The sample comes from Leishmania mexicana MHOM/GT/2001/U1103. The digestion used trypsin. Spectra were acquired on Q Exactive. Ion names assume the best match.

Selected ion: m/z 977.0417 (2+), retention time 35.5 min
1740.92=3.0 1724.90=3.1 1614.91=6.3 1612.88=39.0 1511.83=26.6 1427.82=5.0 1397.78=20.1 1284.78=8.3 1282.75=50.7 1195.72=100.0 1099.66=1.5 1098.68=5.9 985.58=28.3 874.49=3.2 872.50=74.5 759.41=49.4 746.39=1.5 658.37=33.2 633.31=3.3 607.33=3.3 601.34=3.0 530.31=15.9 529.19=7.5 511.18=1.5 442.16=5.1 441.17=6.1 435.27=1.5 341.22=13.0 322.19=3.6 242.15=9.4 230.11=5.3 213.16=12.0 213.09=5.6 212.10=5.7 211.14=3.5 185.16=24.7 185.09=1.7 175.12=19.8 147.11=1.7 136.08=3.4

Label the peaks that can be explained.
175.12 y1, 185.09 int. SP, 185.16 a2, 211.14 int. PL, 212.10 int. QT-18, 213.16 b2, 230.11 int. QT, 242.15 int. IQ, 341.22 b3, 530.31 y5, 601.34 y6, 658.37 y7, 759.41 y8, 872.50 y9, 985.58 y10, 1195.72 y12, 1282.75 y13, 1397.78 y14, 1511.83 y15, 1612.88 y16, 1740.92 y17

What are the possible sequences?
VIQTNDSPLILTGAGALNR [high]